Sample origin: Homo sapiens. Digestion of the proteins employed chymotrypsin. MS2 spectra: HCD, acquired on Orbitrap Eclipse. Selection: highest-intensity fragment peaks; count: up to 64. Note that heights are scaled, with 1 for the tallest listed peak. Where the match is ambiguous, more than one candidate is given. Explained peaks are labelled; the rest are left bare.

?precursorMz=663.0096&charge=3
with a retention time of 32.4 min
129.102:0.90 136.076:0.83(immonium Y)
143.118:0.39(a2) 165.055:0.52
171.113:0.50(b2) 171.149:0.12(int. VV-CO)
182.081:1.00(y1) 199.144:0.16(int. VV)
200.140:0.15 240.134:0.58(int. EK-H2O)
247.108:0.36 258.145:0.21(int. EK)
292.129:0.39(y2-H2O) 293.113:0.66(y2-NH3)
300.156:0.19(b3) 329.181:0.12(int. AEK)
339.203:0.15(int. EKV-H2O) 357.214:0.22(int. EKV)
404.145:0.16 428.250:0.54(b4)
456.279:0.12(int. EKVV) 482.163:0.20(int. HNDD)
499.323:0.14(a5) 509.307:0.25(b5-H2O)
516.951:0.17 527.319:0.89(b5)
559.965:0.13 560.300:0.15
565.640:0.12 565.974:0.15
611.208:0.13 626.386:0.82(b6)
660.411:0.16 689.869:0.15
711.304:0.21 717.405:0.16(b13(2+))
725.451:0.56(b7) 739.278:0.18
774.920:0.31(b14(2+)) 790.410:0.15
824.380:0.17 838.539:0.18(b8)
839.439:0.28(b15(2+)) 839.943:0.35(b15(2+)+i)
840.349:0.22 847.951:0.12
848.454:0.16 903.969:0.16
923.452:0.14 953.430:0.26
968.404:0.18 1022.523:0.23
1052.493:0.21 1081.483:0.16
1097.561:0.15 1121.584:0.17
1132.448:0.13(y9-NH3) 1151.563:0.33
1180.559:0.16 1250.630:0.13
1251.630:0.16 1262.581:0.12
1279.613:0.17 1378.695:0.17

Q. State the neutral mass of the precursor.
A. Evaluating 3 × (m/z − 1.00728) gives 1986.007 Da.

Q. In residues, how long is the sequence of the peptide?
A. 17 residues long.

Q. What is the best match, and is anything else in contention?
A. VAEKVVVITKHNDDEQY
Chance of being right: 0.99

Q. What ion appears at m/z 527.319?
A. Peak at m/z 527.319, assigned b5: the first 5 residues (VAEKV), charge 1+.

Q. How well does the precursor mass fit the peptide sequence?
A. The expected m/z is 663.0092, making the error +0.6 ppm.